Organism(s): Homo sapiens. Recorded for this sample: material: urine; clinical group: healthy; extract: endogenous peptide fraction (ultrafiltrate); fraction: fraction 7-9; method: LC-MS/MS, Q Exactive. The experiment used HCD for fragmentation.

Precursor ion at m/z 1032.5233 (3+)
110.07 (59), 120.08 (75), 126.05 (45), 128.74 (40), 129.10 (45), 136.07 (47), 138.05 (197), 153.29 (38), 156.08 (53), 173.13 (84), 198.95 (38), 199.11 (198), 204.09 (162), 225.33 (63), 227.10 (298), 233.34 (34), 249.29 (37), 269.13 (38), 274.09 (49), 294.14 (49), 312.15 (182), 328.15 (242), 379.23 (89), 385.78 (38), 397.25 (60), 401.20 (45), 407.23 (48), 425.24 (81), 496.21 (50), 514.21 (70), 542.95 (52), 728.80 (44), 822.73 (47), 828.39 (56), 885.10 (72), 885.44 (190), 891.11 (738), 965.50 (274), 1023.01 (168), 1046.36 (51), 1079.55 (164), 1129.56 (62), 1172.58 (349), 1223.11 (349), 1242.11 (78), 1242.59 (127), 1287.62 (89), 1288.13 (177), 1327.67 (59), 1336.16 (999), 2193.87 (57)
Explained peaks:
y4: 401.20
y18 2+: 965.50
y19 2+ +D: 1023.01
y20 2+ +L: 1079.55
y22 2+ +GE: 1172.58
y23 2+ +T: 1223.11
y24 2+ +E: 1287.62
y25 2+ +P: 1336.16
b3 +[Gln->pyro-Glu]-QLS: 312.15
b4 +L: 425.24
y25-NH3 2+: 1327.67
b3-H2O: 294.14
b4-H2O: 407.23
a4: 397.25
int. TP: 199.11
int. PE: 227.10
int. PET: 328.15
int. PETGE: 514.21
y24 2+ isotope: 1288.13
Ranking:
  [Gln->pyro-Glu]-QLSLPETGELDSATLKAMRTPRC[Carbamidomethyl]GVPDLG [strong, 90%]
Modified residues: cyclisation to pyroglutamate on the N-terminus and carbamidomethylation on C23
Chemical formula: C131H219N37O45S2
Precursor error: +1.7 ppm
Share of listed intensity explained: 58%
Cleavages seen: 9 of 28
Organism: Homo sapiens
Measured neutral mass: 3094.548 Da